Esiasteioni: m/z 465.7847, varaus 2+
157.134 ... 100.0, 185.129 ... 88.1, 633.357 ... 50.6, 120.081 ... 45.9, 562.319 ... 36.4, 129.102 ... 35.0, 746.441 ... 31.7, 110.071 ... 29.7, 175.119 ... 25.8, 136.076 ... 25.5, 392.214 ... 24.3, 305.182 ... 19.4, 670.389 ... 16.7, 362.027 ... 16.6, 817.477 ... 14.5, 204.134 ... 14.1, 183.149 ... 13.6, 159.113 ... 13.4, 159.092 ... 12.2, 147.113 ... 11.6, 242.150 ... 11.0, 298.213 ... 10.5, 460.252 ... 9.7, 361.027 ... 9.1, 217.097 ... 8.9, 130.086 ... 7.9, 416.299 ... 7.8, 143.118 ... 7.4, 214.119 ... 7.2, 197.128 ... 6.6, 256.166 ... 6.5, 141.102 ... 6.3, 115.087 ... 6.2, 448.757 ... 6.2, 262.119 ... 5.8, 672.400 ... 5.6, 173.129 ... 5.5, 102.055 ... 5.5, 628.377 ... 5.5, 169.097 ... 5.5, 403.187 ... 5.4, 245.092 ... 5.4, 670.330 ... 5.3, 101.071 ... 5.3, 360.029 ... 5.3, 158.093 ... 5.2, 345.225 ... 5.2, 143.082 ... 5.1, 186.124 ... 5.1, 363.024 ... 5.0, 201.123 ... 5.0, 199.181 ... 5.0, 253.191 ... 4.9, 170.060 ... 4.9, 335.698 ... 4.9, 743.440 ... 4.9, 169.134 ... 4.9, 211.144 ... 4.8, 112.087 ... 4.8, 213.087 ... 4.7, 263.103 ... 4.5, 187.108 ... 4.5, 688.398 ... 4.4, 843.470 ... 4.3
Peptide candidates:
#1 LALAGLSTGK (99%)
PTMs: none
Chemical formula: C41H75N11O13
Calculated monoisotopic mass: 929.5546 Da
Precursor error: +0.3 ppm
Intensity explained: 54%
Bond coverage: 8 of 9
Fragment assignments: 157.134 = a2; 185.129 = b2; 633.357 = y7; 562.319 = y6; 129.102 = y1-H2O; 746.441 = y8; 392.214 = y4; 305.182 = y3; 817.477 = y9; 204.134 = y2; 147.113 = y1; 242.150 = int(LAG); 298.213 = b3; 130.086 = y1-NH3; 256.166 = int(ALA); 173.129 = int(LS-CO); 186.124 = y2-H2O; 201.123 = int(LS); 187.108 = y2-NH3

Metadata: Proteins were digested with trypsin. The mass spectrometer used was Orbitrap Fusion Lumos, with HCD as the fragmentation method.